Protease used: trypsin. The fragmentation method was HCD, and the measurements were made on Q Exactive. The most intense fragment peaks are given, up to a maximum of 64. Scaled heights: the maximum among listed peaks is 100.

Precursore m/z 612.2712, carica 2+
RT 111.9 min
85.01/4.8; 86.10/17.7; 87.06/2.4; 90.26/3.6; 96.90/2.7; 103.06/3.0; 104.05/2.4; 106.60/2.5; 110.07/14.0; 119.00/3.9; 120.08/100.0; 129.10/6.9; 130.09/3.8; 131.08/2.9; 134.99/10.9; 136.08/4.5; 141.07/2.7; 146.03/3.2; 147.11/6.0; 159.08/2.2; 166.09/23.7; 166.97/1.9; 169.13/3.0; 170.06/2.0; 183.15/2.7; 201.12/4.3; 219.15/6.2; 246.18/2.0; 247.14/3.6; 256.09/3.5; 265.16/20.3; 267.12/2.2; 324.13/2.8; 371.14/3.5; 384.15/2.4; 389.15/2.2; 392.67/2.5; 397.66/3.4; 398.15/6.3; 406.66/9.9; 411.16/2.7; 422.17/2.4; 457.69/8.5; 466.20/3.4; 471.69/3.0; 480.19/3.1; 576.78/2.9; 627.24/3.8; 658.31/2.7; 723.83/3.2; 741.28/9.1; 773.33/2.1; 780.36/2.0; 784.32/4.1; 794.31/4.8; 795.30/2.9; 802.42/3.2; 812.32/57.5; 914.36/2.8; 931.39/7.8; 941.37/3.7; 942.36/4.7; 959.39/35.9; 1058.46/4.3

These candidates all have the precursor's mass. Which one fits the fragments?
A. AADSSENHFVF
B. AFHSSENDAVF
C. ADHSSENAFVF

C; ADHSSENAFVF. b and y ions matched: 7 for A, 6 for B and 12 for C.

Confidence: almost certain
Fragment matches:
87.06 imm. N
110.07 imm. H
120.08 imm. F
159.08 a2
166.09 y1
247.14 y2-18
265.16 y2
324.13 b3
371.14 b7^2
397.66 b8-18^2
398.15 b8-17^2
406.66 b8^2
411.16 b4
471.69 b9-17^2
480.19 b9^2
627.24 b6
741.28 b7
784.32 a8
794.31 b8-18
795.30 b8-17
812.32 b8
931.39 a9
941.37 b9-18
942.36 b9-17
959.39 b9
1058.46 b10